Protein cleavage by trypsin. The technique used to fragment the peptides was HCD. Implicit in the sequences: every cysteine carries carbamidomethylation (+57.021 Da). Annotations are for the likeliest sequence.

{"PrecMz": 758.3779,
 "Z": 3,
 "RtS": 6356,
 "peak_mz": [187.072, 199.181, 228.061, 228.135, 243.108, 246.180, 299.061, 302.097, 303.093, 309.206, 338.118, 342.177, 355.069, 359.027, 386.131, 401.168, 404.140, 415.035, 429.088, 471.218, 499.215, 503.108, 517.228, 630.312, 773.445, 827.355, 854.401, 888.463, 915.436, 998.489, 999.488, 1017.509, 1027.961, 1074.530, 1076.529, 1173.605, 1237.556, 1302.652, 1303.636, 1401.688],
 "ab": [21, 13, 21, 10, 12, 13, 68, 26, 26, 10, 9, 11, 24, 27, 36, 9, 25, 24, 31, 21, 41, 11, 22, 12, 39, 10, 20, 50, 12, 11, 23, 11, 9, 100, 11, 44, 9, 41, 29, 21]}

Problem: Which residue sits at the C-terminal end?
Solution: Lysine (K).

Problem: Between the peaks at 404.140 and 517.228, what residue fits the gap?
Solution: Gap: 113.088 | Match: leucine or isoleucine (L/I) | Residue mass: 113.084

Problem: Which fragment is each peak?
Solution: 246.180 (y2), 773.445 (y7), 888.463 (y8), 1017.509 (y9), 1074.530 (y10), 1173.605 (y11), 1302.652 (y12), 1401.688 (y13), 303.093 (b3), 404.140 (b4), 517.228 (b5), 630.312 (b6), 999.488 (y9-H2O), 228.061 (b2-H2O), 386.131 (b4-H2O), 499.215 (b5-H2O), 854.401 (b8-H2O), 187.072 (int GE), 228.135 (int IN), 243.108 (int NQ), 302.097 (int GED), 342.177 (int NQV), 401.168 (int VGED), 471.218 (int NQVE)

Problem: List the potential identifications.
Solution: (+43.01)-SDGTLINQVEVGEDGEDLLVK, 99%

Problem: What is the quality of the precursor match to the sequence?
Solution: m/z calculated: 758.3763. Resulting error: +2.1 ppm.

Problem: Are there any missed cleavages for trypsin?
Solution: The peptide contains none.

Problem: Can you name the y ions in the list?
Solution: y2, y7, y8, y9, y10, y11, y12 and y13.

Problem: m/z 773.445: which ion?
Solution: That's y7 at m/z 773.445, in other words the last 7 residues (GEDLLVK), charge 1+.